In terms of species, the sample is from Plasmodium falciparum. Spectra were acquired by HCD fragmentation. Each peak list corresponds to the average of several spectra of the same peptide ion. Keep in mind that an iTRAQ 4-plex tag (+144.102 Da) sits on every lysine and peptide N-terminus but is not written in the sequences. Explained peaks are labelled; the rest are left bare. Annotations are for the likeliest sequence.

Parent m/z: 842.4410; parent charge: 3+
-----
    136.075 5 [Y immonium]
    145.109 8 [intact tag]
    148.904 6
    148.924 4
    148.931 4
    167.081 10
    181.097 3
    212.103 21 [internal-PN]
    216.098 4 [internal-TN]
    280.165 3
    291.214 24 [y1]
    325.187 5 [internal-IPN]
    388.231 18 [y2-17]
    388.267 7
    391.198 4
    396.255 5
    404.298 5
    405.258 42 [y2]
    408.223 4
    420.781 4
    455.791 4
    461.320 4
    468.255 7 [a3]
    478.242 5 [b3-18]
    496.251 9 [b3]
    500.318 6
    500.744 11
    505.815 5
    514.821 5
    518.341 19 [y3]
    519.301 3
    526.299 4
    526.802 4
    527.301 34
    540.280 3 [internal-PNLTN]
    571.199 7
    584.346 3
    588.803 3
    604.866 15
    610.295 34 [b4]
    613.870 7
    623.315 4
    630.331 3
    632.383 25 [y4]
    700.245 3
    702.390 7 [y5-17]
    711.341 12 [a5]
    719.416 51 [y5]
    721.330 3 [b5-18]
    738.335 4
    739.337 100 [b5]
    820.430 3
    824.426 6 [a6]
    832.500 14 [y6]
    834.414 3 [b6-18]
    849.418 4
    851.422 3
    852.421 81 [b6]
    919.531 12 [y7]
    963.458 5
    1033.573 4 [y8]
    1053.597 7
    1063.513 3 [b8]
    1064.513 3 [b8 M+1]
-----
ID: TSYNEIPNLTNTNSISNINK
Conf.: confident
Alternative assignments: -
Modifications: only the fixed ones; Formula: C102[13C]6H177N29[15N]2O38; Bond coverage: 13 of 19; Order not shown by the fragments: T1-Y3, P7-N8, L9-T12